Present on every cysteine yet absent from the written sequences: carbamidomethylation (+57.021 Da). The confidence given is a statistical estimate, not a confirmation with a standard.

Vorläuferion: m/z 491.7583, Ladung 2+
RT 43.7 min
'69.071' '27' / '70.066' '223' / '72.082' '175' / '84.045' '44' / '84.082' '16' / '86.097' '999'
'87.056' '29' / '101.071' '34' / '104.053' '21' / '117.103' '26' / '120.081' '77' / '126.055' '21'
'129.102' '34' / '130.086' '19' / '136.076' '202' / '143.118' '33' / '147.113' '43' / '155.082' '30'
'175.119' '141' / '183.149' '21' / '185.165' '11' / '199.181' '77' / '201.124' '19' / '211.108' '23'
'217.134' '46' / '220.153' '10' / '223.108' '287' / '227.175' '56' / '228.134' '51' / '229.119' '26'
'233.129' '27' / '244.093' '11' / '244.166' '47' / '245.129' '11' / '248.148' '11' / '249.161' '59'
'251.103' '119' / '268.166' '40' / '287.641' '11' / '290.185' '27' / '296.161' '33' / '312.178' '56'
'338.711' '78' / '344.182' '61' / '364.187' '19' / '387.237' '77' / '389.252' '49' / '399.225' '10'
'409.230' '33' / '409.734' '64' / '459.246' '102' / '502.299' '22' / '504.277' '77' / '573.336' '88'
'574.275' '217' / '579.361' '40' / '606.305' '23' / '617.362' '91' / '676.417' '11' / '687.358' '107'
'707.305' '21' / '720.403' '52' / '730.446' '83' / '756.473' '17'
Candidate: [Gln->pyro-Glu]-QAIIDFHR
Match probability: 98%
Monoisotopic mass: 981.5032 Da | Bonds covered: 5 of 7 | Neutral mass: 981.502 Da | Order taken from the database: Q1-I3
Ions assigned:
ion	m/z
immonium L/I	86.097
y4	574.275
y1	175.119
y5	687.358
y3	459.246
int II-28	199.181
immonium F	120.081
y5^2	344.182
y2	312.178
int II	227.175
a1	84.045
a3	268.166
immonium Q	101.071
b3	296.161
a2	155.082
int ID	229.119
int ID-28	201.124
y4^2	287.641
Apparently also in the isolation window: SYLIDITR (2+, m/z 490.77): b2 251.103, b3 364.187, y3 389.252, y4 504.277, y5 617.362, y6 730.446

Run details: The sample under study is from Synechocystis sp. PCC 6803 substr. GT-I. Recorded for this sample: strain: PCC 6803 substrain GT-I; material: cells; medium: BG-11; setting: turbidostat photobioreactor, artificial day-night light regime, 7% CO2. Protease used: trypsin. MS instrument: Q Exactive HF | fragmentation: HCD.